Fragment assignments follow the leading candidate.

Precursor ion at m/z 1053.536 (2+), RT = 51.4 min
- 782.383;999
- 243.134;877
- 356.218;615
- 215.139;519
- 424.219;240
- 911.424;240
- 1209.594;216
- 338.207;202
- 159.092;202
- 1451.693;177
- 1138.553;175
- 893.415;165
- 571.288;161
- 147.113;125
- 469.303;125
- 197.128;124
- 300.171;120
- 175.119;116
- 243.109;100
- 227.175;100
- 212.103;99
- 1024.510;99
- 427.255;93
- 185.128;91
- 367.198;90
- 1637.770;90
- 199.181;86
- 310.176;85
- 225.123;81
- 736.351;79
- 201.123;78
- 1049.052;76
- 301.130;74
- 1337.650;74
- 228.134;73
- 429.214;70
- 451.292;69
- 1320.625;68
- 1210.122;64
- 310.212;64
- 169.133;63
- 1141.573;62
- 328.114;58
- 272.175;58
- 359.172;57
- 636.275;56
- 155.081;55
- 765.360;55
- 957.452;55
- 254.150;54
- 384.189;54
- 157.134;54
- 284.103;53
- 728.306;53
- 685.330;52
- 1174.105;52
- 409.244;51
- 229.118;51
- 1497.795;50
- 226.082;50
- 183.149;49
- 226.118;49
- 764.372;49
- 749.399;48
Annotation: 147.113 is y1 | 310.176 is y2 | 367.198 is y3 | 424.219 is y4 | 571.288 is y5 | 685.330 is y6 | 782.383 is y7 | 911.424 is y8 | 1024.510 is y9 | 1138.553 is y10 | 1209.594 is y11 | 1337.650 is y12 | 1451.693 is y13 | 1637.770 is y14 | 243.134 is b2 | 356.218 is b3 | 469.303 is b4 | 765.360 is y7-NH3 | 893.415 is y8-H2O | 1320.625 is y12-NH3 | 225.123 is b2-H2O | 338.207 is b3-H2O | 451.292 is b4-H2O | 215.139 is a2 | 199.181 is internal II-CO | 212.103 is internal PN | 227.175 is internal II | 228.134 is internal NI | 243.109 is internal NQ | 272.175 is internal LW-CO | 300.171 is internal LW | 301.130 is internal WN | 359.172 is internal PNF | 636.275 is internal PNFGGY | 159.092 is Imm-W
Interpretation: EIILWNQANIEPNFGGYK [0.99]
Cleavages seen: 16 of 17
From protein: Extracellular tungstate binding protein (tupA, B6EKR3)
Protein positions: 156-173
Taxon: Aliivibrio salmonicida

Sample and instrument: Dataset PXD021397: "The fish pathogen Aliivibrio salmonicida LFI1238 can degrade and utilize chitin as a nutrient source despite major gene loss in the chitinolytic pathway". This sample is of Aliivibrio salmonicida LFI1238 origin. Conditions of this sample: strain: LFI1238; medium: minimal medium with 1% beta-chitin as sole carbon source; time: mid-exponential phase. The sample was digested using trypsin. Fragmentation by HCD; spectra measured on Q Exactive.